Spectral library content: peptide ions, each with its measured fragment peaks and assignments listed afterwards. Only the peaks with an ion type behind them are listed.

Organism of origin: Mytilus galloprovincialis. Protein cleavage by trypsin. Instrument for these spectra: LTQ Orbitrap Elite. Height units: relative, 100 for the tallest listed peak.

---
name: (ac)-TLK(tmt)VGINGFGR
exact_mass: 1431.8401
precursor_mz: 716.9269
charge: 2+
productMz: [112.087, 120.081, 158.092, 175.118, 215.113, 230.170, 232.140, 239.139, 436.230, 533.245, 586.413, 614.407, 685.481, 713.478, 720.379, 770.499, 819.449, 855.588, 883.569, 1176.688]
rel_int: [6, 24, 14, 16, 8, 100, 7, 6, 10, 8, 6, 54, 9, 15, 24, 42, 23, 13, 7, 13]
ann: ["immonium R-NH3", "immonium F", "y1-NH3", "y1", "y2-NH3", "whole tag", "y2", "b2-H2O", "y4", "y5-NH3", "a3", "b3", "a4", "b4", "y7", "b5", "y8", "a6", "b6", "y9"]
Conf.: 0.99